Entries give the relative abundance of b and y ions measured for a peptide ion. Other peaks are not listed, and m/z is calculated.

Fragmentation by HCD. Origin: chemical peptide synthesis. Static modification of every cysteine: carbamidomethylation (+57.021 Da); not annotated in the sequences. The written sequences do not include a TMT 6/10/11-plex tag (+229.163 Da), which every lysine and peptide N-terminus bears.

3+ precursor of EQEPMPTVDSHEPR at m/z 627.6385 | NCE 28
175.119	1	y1
269.640	3	y4^2
272.172	33	y2
313.156	7	y5^2
359.213	3	b1
370.670	4	y6^2
401.214	4	y3
420.204	7	y7^2
470.728	4	y8^2
487.271	9	b2
519.254	100	y9^2
538.273	6	y4
584.774	1	y10^2
616.314	97	b3
625.305	16	y5
633.301	7	y11^2
713.367	7	b4
740.332	26	y6
740.851	4	b11^2
805.372	20	b12^2
839.401	14	y7
844.407	76	b5
940.448	14	y8
941.460	6	b6
1037.501	57	y9
1042.508	4	b7
1168.542	3	y10
1256.603	3	b9
1343.635	1	b10

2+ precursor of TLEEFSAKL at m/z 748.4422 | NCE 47
331.218	100	b1
444.302	44	b2
489.360	28	y2
560.397	16	y3
573.345	70	b3
647.429	16	y4
702.387	57	b4
794.497	11	y5
849.456	19	b5
923.540	5	y6
936.488	17	b6
1007.525	4	b7
1052.583	4	y7
1165.667	1	y8

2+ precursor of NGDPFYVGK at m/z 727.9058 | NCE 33
344.213	8	b1
376.276	7	y1
401.235	4	b2
433.297	21	y2
516.262	100	b3
532.366	11	y3
613.314	2	b4
695.429	9	y4
760.383	4	b5
842.497	2	y5
923.446	6	b6
939.550	55	y6
1022.514	5	b7
1054.577	1	y7
1111.599	2	y8

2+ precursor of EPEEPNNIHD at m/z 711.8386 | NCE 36
271.104	100	y2
359.213	39	b1
384.188	9	y3
498.231	3	y4
585.308	16	b3
645.320	9	b9^2
709.326	10	y6
714.351	84	b4
838.369	2	y7
925.446	16	b6
1039.489	53	b7
1064.464	9	y9
1152.573	30	b8

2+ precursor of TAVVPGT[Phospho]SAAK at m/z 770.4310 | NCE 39
331.218	21	b1
376.276	27	y1
402.255	58	b2
447.313	13	y2
501.323	100	b3
518.350	7	y3
600.392	54	b4
605.382	14	y4
754.466	2	b6
940.470	2	y7

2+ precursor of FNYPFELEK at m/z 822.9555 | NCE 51
376.276	27	y1
377.239	100	b1
491.282	76	b2
505.318	10	y2
618.402	5	y3
654.345	11	b3
747.445	2	y4
751.398	1	b4